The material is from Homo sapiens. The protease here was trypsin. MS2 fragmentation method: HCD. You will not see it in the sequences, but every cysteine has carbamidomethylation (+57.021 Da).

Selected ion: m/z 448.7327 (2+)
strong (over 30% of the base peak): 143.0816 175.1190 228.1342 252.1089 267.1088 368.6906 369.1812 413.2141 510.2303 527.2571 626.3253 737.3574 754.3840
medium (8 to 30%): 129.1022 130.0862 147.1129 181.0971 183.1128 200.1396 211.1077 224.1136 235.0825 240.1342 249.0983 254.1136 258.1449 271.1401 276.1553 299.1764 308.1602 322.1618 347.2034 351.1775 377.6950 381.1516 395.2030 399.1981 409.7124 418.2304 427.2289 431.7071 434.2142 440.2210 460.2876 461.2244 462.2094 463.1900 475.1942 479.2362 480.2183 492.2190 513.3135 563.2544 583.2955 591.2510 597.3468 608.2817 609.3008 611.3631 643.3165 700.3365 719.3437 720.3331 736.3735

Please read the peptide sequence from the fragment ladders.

At charge 2+, a precursor m/z of 448.7327 gives a neutral mass of 895.451 Da.

Reading from the C-terminal end, the y series starts at water plus a proton (19.018):
y1 147.1129: +128.0951 = K
y2 276.1553: +129.0424 = E
y3 413.2141: +137.0588 = H
y4 527.2571: +114.0430 = N
y5 626.3253: +99.0682 = V
y6 754.3840: +128.0587 = Q
MH+ exceeds the last y ion by 142.07, corresponding to a gap consistent with A + A

The b-ion series, read from the N-terminus, with a start of 1.007 (one proton):
b? 143.0816: +142.0743 = a gap consistent with A + A
b? 271.1401: +128.0585 = Q

Reading, N- to C-terminus: [142.0743 Da]QVNHEK (unresolved stretches are given as masses).

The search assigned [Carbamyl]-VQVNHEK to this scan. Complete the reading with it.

142.0743 = [Carbamyl]-V (calculated 142.074)
Calculated mass 895.451 Da; observed 895.451 Da.

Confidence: confident, 99%
Peak annotations:
y1+ +K	147.1129
y2+ +E	276.1553
y3+ +H	413.2141
y4+ +N	527.2571
y5+ +V	626.3253
y6+ +Q	754.3840
y6++	377.6950
b1+ +[Carbamyl]-V	143.0816
b2+ +Q	271.1401
y1-H2O+	129.1022
y1-NH3+	130.0862
y2-H2O+	258.1449
y3-H2O+	395.2030
y4-NH3+	510.2303
y5-NH3+	609.3008
y6-H2O+	736.3735
y6-NH3+	737.3574
y6-H2O++	368.6906
y6-NH3++	369.1812
b2-NH3+	254.1136
prec-NH3++	440.2210
int(QV-CO)	200.1396
int(NH-CO)	224.1136
int(QV)	228.1342
int(HE-H2O)	249.0983
int(NH)	252.1089
int(HE)	267.1088
int(VNH)	351.1775
int(NHE)	381.1516
int(QVNH)	479.2362
int(VNHE)	480.2183